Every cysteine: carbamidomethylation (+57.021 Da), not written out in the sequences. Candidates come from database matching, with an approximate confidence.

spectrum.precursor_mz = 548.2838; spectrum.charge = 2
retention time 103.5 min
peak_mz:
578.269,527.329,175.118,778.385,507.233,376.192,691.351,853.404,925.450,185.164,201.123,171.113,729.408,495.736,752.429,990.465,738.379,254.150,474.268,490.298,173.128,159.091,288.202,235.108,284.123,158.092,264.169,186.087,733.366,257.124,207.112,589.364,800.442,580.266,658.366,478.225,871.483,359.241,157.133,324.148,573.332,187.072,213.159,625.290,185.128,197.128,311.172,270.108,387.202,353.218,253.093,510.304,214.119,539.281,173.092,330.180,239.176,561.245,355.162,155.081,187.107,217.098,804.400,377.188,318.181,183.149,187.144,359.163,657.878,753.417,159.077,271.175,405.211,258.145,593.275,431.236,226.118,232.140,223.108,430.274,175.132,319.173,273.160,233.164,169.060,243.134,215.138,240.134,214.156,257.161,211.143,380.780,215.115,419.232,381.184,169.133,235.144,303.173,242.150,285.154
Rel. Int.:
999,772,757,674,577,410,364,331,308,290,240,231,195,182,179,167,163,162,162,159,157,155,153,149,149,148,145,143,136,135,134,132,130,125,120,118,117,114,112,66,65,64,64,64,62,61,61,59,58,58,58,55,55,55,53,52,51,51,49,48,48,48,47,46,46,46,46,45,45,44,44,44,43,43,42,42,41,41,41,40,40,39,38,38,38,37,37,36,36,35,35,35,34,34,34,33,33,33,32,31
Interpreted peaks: y6 at 578.269 | y1 at 175.118 | y8 at 778.385 | y5 at 507.233 | y4 at 376.192 | y7 at 691.351 | y9 at 925.450 | b2 at 171.113 | y1-NH3 at 158.092 | b4-H2O at 387.202 | p-H2O++ at 539.281 | y6-NH3 at 561.245 | b3 at 318.181 | y4-NH3 at 359.163 | b4 at 405.211 | y2 at 232.140 | y3 at 319.173 | y2-NH3 at 215.115 | y8-NH3++ at 381.184
Top candidate: GLFSLAMGSGR [almost certain, 99%]
Mods: none
Elemental formula: C47H78N14O14S
Calculated mass: 1094.5543 Da
Intensity explained: 39%
Cleavages seen: 9 of 10
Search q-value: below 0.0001
Protein match: Aldehyde dehydrogenase family protein (SPO3191, Q5LNL2)
Residues: 197-207
Neutral mass: 1094.553 Da
Residues the ladder does not order: G1-L2
Probable co-eluting peptide: IVSLDTAAAAAMPGVVR (3+, m/z 547.97): b2 at 213.159 | y4 at 430.274 | y5 at 527.329 | y6 at 658.366 | y7 at 729.408 | y8 at 800.442 | y9 at 871.483

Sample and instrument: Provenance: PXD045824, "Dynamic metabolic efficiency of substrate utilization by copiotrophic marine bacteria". Species listed for the study: Alteromonas macleodii and Ruegeria pomeroyi DSS-3. Recorded for this sample: strain: DSS-3; material: cells; medium: acetate. Digestion was done with trypsin. MS instrument: Orbitrap Fusion.